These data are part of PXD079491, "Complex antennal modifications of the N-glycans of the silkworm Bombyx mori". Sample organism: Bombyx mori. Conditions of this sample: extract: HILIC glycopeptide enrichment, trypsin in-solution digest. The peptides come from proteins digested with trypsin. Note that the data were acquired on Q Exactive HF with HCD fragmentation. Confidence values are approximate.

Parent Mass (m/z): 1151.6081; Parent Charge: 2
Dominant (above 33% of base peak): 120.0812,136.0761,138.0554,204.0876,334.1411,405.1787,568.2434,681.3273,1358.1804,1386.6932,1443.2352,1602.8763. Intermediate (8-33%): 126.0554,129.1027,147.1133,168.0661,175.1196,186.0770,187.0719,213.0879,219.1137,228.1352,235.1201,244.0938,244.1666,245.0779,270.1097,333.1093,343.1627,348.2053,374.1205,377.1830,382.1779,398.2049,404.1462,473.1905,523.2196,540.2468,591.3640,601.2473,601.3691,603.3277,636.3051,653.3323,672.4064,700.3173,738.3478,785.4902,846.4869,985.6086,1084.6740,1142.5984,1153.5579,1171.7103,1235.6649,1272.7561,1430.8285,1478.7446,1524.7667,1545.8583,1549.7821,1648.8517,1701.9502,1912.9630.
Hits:
1. VQDEEVGDGTTSVTVLAAELLR	firm
Mods: none
Chemical formula: C97H164N26O38
Intensity explained: 27%
Cleavages seen: 14 of 21
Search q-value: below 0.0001
Protein: T-complex protein 1 subunit beta (Q2F6C2)
Ions assigned:
175.12,y1
228.14,b2
343.16,b3
374.12,int. DEE
473.19,int. DEEV
601.25,b5
601.37,y5
672.41,y6
700.32,b6
785.49,y7
985.61,y9
1084.67,y10
1142.60,precursor-H2O++
1171.71,y11
1272.76,y12
1430.83,y14
1545.86,y15
1602.88,y16
1701.95,y17
Probably co-isolated: GEFAYIGPDGVTYAVTYVANEGGFQPSAPHIPK (3+), giving y1 147.11, b2 187.07, y2 244.17, b3 334.14, b4 405.18, b5 568.24, y5 591.36, b6 681.33, b7 738.35, y8 846.49, y12 1235.66, y14 1478.74, y15 1549.78, y16 1648.85, y18 1912.96